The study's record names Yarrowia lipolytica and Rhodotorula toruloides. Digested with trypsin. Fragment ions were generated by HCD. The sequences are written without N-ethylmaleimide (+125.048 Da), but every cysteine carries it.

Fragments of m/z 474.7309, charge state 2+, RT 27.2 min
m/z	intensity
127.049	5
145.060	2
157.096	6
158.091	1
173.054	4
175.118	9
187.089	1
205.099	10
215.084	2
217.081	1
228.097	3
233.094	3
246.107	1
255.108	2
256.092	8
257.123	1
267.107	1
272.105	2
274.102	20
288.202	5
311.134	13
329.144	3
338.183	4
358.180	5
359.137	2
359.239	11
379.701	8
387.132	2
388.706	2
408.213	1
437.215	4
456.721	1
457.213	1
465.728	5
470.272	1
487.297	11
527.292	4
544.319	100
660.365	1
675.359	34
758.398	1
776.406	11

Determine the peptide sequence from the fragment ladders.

Precursor record: m/z 474.7309 | charge 2+ | neutral mass 947.447 Da.

y ladder from the C-terminus, baseline water + proton = 19.018:
y1 175.118: +156.100 = R
y2 288.202: +113.084 = L/I
y3 359.239: +71.037 = A
y4 487.297: +128.058 = Q
y5 544.319: +57.022 = G
y6 675.359: +131.040 = M
y7 776.406: +101.047 = T
Step from the final y ion to the whole peptide (MH+): 172.05 = a gap that fits D + G (order open)

b series read N-terminus first; origin at a proton (1.007):
b2 173.054: +172.047 = a gap that fits D + G (order open)
b3 274.102: +101.048 = T

That gives [gap 172.047]TMGQALR; these steps do not settle the rest. Mass does not tell L from I, so L stands for either.

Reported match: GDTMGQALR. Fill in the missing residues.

GD accounts for the 172.047 gap (calc. 172.048).
The whole peptide comes to 947.449 Da, against 947.447 measured.

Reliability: secure
Ion assignments:
  544.32 y5
  675.36 y6
  274.10 b3
  776.41 y7
  359.24 y3
  487.30 y4
  205.10 internal-TM-28
  175.12 y1
  379.70 y7-18^2+
  256.09 b3-18
  465.73 prec-18^2+
  288.20 y2
  527.29 y5-17
  173.05 b2
  437.22 y8-18^2+
  338.18 y6^2+
  233.09 internal-TM
  387.13 b4-18
  388.71 y7^2+
  145.06 a2
  215.08 internal-TM-18
  246.11 a3
  158.09 y1-17
  217.08 internal-DT
  470.27 y4-17
  257.12 internal-GQA
  758.40 y7-18